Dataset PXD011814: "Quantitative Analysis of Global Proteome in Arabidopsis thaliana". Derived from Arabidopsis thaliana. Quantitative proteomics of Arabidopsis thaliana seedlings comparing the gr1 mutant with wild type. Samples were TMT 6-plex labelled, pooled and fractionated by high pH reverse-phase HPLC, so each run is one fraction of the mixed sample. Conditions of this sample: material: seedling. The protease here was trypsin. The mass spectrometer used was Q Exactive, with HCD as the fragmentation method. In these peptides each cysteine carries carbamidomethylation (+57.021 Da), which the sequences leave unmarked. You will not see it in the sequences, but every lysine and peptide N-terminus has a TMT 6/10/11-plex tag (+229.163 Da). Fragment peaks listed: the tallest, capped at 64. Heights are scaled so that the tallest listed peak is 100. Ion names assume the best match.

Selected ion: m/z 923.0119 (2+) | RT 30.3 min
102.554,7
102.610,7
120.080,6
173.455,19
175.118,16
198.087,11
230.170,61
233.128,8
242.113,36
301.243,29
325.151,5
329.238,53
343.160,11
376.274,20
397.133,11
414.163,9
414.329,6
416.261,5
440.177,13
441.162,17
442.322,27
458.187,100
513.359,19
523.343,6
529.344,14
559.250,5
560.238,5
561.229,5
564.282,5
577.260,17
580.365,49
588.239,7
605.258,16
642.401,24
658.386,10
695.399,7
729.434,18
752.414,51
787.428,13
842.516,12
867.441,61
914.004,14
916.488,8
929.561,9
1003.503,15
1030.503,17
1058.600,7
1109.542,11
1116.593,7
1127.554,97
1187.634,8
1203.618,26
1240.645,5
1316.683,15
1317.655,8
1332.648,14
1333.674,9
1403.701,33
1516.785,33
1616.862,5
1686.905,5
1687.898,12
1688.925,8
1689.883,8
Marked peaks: 175.118 (y1), 416.261 (y4), 529.344 (y5), 658.386 (y6), 787.428 (y7), 1003.503 (y9), 1116.593 (y10), 1203.618 (y11), 1332.648 (y12), 1403.701 (y13), 1516.785 (y14), 329.238 (b1), 442.322 (b2), 513.359 (b3), 642.401 (b4), 729.434 (b5), 842.516 (b6), 1058.600 (b8), 1187.634 (b9), 1316.683 (b10), 301.243 (a1), 414.329 (a2), 914.004 (p-H2O++), 230.170 (intact tag)
Rank 1: VIAESLSEEEIAGLR (confidence 99%)
Modifications: only the fixed ones; Chemical formula: C77[13C]4H138N19[15N]O28; Mass error: -0.1 ppm; Matched intensity: 40%; Stretches of unproven order: S7-E8, A12-L14